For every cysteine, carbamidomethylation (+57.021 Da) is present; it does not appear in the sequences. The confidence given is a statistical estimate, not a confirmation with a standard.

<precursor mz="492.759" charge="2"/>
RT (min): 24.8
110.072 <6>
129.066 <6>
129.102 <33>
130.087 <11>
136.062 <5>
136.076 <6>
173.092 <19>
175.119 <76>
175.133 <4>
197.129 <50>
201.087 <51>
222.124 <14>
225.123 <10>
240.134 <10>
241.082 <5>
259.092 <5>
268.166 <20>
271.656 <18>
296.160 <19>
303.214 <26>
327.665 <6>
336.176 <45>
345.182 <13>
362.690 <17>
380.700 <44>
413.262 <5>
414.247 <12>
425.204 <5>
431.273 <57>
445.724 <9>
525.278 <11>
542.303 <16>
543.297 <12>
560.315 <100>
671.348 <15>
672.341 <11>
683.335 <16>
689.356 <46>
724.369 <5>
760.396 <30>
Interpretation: (-17.03)-QLAEEQKR (99%)
Mods: cyclisation to pyroglutamate on the N-terminus
Calculated mass: 983.5036 Da
Taxon: Homo sapiens
Precursor neutral mass: 983.503 Da
Order not fixed by the main ion series: Q1-L2
What each peak is:
- y1, 175.12
- y2, 303.21
- y3, 431.27
- y4, 560.32
- y5, 689.36
- y5++, 345.18
- y6, 760.40
- y6++, 380.70
- b2, 225.12
- b3, 296.16
- b4, 425.20
- y3-H2O, 413.26
- y3-NH3, 414.25
- y4-H2O, 542.30
- y4-H2O++, 271.66
- y5-H2O, 671.35
- y5-H2O++, 336.18
- a2, 197.13
- a3, 268.17
- int AE-CO, 173.09
- int AE, 201.09
- int EE-H2O, 241.08
- int EE, 259.09

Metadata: This one is from Homo sapiens. Protease used: trypsin. The fragmentation method was HCD.